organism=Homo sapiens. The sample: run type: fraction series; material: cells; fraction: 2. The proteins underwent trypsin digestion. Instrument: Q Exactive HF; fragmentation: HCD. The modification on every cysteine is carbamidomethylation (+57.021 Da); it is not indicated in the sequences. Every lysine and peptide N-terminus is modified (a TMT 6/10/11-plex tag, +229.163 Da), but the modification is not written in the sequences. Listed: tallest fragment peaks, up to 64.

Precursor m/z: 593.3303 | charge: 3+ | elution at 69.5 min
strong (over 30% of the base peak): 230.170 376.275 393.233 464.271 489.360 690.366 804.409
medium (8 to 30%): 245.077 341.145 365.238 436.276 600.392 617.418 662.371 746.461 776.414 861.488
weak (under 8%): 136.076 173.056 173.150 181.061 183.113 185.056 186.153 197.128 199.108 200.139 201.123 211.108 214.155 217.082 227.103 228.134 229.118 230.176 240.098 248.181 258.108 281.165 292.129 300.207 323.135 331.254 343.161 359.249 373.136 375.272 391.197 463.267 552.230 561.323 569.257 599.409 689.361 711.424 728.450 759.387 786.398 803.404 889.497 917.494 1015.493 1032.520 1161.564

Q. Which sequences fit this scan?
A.
1. YAPENLDEQIK [99%]

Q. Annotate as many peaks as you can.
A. 376.275 (y1); 489.360 (y2); 617.418 (y3); 746.461 (y4); 861.488 (y5); 393.233 (b1); 464.271 (b2); 561.323 (b3); 690.366 (b4); 804.409 (b5); 917.494 (b6); 1032.520 (b7); 1161.564 (b8); 359.249 (y1-NH3); 599.409 (y3-H2O); 600.392 (y3-NH3); 728.450 (y4-H2O); 786.398 (b5-H2O); 1015.493 (b7-NH3); 365.238 (a1); 436.276 (a2); 662.371 (a4); 776.414 (a5); 889.497 (a6); 199.108 (internal PE-CO); 200.139 (internal NL-CO); 201.123 (internal LD-CO); 217.082 (internal DE-CO); 227.103 (internal PE); 228.134 (internal NL); 229.118 (internal LD); 240.098 (internal EQ-H2O); 245.077 (internal DE); 258.108 (internal EQ); 323.135 (internal PEN-H2O); 341.145 (internal PEN); 343.161 (internal NLD); 373.136 (internal DEQ); 569.257 (internal PENLD); 136.076 (immonium Y); 230.170 (tag ion)

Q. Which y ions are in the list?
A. y1, y2, y3, y4 and y5.

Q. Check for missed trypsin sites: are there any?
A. Missed sites: 0.